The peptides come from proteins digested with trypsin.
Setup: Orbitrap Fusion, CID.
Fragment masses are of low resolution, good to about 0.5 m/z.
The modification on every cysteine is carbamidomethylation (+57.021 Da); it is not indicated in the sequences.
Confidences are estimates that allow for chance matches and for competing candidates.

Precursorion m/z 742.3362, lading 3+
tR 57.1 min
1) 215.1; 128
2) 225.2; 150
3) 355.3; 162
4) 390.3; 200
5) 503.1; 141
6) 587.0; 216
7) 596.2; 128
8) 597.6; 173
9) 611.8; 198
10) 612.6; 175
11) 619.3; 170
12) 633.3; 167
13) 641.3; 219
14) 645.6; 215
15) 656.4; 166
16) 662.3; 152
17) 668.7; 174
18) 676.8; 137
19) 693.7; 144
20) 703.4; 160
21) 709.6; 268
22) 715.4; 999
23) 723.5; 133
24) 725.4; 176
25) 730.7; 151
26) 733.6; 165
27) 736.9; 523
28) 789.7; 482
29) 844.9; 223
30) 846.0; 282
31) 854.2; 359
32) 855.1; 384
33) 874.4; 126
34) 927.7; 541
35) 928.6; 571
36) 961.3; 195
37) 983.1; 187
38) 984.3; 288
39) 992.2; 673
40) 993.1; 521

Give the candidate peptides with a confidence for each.
1. ELEM(+15.99)ENELEMSNQEIKDK [high]
2. ELEMENELEM(+15.99)SNQEIKDK [very low]
The doubt is over which residue is modified.

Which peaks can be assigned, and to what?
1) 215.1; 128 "a(2)"
2) 225.2; 150 "b(2)-H2O"
3) 355.3; 162 "n/a"
4) 390.3; 200 "y(3)"
5) 503.1; 141 "y(4)"
6) 587.0; 216 "n/a"
7) 596.2; 128 "n/a"
8) 597.6; 173 "n/a"
9) 611.8; 198 "y(10)^2"
10) 612.6; 175 "n/a"
11) 619.3; 170 "n/a"
12) 633.3; 167 "n/a"
13) 641.3; 219 "n/a"
14) 645.6; 215 "n/a"
15) 656.4; 166 "n/a"
16) 662.3; 152 "n/a"
17) 668.7; 174 "n/a"
18) 676.8; 137 "n/a"
19) 693.7; 144 "n/a"
20) 703.4; 160 "n/a"
21) 709.6; 268 "n/a"
22) 715.4; 999 "n/a"
23) 723.5; 133 "y(12)-H2O^2"
24) 725.4; 176 "n/a"
25) 730.7; 151 "n/a"
26) 733.6; 165 "b(12)^2"
27) 736.9; 523 "n/a"
28) 789.7; 482 "y(13)^2"
29) 844.9; 223 "n/a"
30) 846.0; 282 "n/a"
31) 854.2; 359 "y(14)^2"
32) 855.1; 384 "n/a"
33) 874.4; 126 "y(7)"
34) 927.7; 541 "y(15)^2"
35) 928.6; 571 "n/a"
36) 961.3; 195 "y(8)"
37) 983.1; 187 "n/a"
38) 984.3; 288 "n/a"
39) 992.2; 673 "y(16)^2"
40) 993.1; 521 "n/a"

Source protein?
Centriole and centriolar satellite protein OFD1 (OFD1, O75665), residues 933 to 950.

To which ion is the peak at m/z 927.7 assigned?
Peak m/z 927.7 -> y(15)^2: the last 15 residues (MENELEMSNQEIKDK), charge 2+.